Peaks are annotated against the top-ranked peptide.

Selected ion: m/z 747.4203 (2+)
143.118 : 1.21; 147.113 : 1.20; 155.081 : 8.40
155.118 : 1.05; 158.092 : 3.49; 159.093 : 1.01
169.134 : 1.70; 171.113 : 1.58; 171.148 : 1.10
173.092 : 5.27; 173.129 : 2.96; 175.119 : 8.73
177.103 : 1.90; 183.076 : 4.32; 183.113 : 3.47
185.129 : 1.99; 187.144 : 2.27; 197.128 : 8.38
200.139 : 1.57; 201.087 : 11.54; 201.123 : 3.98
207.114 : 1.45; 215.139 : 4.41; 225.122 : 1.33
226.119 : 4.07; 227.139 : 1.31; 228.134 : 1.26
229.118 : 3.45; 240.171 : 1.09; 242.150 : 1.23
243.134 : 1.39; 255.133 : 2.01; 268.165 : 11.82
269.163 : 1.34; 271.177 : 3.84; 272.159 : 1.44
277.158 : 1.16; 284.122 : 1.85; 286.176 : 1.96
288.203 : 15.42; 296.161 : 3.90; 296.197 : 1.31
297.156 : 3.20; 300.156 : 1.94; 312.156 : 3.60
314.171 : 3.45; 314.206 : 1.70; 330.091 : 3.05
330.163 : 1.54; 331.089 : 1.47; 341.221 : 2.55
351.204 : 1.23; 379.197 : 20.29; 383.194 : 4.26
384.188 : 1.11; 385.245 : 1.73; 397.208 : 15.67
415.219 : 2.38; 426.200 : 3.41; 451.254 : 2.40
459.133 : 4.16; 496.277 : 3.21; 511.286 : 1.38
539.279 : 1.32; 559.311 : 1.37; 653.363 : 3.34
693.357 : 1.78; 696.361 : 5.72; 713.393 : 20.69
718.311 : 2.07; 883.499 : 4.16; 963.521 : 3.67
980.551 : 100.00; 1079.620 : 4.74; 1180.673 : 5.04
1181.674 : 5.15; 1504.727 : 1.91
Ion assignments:
175.119 y1
288.203 y2
713.393 y7
883.499 y9
980.551 y10
1079.620 y11
1180.673 y12
201.087 b2
314.171 b3
415.219 b4
158.092 y1-NH3
271.177 y2-NH3
696.361 y7-NH3
963.521 y10-NH3
183.076 b2-H2O
296.161 b3-H2O
397.208 b4-H2O
496.277 b5-H2O
173.092 a2
286.176 a3
143.118 int(GL-CO)
155.081 int(PG)
169.134 int(VP-CO)
171.113 int(GL)
173.129 int(TV-CO)
183.113 int(TV-H2O)
185.129 int(AL)
187.144 int(LT-CO)
197.128 int(VP)
201.123 int(TV)
215.139 int(LT)
225.122 int(EL-H2O)
226.119 int(PGA)
243.134 int(EL)
268.165 int(PGL)
296.197 int(LTV-H2O)
297.156 int(PGAA)
314.206 int(LTV)
385.245 int(ALTV)
426.200 int(PGAAE)
539.279 int(PGAAEL)
1181.674 y12 isotope
Candidate sequences:
1. EALTVPGLPGAAELR (prob. 99%)
Formula: C66H112N18O21 | Calculated monoisotopic mass: 1492.8249 Da | Precursor mass error: +0.7 ppm | Share of listed intensity explained: 78% | Bonds covered: 8 of 14 | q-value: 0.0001 | From protein: Coiled-coil domain-containing protein 47 (MMYC01_203123, A0A175W7P7) | Observed mass: 1492.826 Da | Stretches of unproven order: E1-A2, G7-L8, P9-E13

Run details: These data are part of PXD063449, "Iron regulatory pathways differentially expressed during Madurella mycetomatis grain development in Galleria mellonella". The sample comes from Madurella mycetomatis. Sample conditions: strain: MM55; material: mycelia; treatment: iron limitation; time: 7 days; medium: iron-deplete yeast nitrogen base with glucose and glutamine, pH 6.5; extract: SDS lysate, FASP tryptic digest. The enzyme used for digestion was trypsin. The peptide ions were fragmented by HCD; the mass spectrometer was Q Exactive.